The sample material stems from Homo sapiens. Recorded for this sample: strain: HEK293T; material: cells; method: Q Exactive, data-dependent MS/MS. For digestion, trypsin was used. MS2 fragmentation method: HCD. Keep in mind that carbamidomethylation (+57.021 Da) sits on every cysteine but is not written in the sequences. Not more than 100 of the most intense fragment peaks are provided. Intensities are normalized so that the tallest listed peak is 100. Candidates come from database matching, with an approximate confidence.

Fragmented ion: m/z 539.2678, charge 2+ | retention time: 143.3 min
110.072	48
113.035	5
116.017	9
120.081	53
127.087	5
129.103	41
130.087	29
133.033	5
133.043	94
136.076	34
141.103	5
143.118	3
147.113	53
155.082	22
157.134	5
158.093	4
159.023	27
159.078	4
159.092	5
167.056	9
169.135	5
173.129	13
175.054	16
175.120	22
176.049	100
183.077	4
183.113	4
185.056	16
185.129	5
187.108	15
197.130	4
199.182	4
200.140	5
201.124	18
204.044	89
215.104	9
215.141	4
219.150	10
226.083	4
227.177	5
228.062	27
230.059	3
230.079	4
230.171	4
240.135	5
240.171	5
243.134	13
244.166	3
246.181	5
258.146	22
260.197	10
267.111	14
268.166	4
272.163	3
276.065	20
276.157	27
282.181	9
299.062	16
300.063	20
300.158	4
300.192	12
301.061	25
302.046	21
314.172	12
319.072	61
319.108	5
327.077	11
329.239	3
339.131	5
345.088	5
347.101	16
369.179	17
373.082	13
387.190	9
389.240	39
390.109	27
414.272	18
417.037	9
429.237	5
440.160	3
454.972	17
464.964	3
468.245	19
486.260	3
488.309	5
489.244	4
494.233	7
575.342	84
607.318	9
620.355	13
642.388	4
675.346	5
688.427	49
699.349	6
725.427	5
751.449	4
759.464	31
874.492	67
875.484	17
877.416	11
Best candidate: [Carbamyl]-CDAISVLEK [99%]
Modified residues: carbamylation on the N-terminus | Molecular formula: C44H76N12O17S | Theoretical neutral mass: 1076.5172 Da | Error: +3.6 ppm | Explained intensity: 56% | Bonds covered: 8 of 8 | Protein match: Cytoplasmic dynein 1 light intermediate chain 1 (DYNC1LI1, Q9Y6G9) | Location: 247-255 | Organism: Homo sapiens | Residues the ladder does not order: none
Labelled peaks: 176.049 (a1), 133.043 (immonium C(cam)), 204.044 (b1), 575.342 (y5), 874.492 (y8), 319.072 (b2), 147.113 (y1), 688.427 (y6), 129.103 (y1-H2O), 389.240 (y3), 759.464 (y7), 130.087 (y1-NH3), 276.157 (y2), 390.109 (b3), 301.061 (b2-H2O), 258.146 (y2-H2O), 201.124 (IS internal), 187.108 (SV internal), 173.129 (IS-CO internal), 243.134 (LE internal), 300.192 (ISV internal), 282.181 (ISV-H2O internal), 387.190 (DAIS internal), 488.309 (y4), 157.134 (AI-CO internal), 185.129 (AI internal), 429.237 (y8-NH3++), 300.158 (DAI internal), 183.113 (IS-H2O internal), 215.141 (LE-CO internal), 272.163 (AIS internal)